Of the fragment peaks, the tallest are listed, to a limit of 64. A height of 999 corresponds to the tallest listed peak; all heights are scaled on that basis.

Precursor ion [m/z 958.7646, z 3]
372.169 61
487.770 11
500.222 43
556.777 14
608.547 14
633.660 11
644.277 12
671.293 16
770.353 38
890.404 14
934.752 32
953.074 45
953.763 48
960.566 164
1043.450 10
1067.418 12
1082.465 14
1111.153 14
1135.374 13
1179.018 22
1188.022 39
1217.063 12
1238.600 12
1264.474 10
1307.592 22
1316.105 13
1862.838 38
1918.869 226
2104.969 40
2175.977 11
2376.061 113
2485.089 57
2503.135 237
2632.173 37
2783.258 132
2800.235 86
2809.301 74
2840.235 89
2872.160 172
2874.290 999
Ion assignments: 2104.97 (y17), 1188.02 (y20^2), 2503.14 (y21), 1316.11 (y22^2), 372.17 (b2), 500.22 (b3), 671.29 (b5), 770.35 (b6), 1179.02 (y20-H2O^2), 2485.09 (y21-H2O), 1307.59 (y22-NH3^2), 953.07 (p-NH3^3), 2874.29 (p)
Top hit: [Carbamidomethyl]-WQQGNVFSC[Carbamidomethyl]SVM[Oxidation]HEALHNHYTQK [very low, 15%] or [Carbamidomethyl]-WQQGNVFSC[Carbamidomethyl]SVMHEALHNH[Oxidation]YTQK [very low, 10%] or [Carbamidomethyl]-WQQGNVFSC[Carbamidomethyl]SVMHEALH[Oxidation]NHYTQK [very low, 10%] or anything else [moderate, 65%]
The fragments leave the site open.

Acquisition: Species sampled: Homo sapiens. Digested with trypsin. Instrument of acquisition: maXis.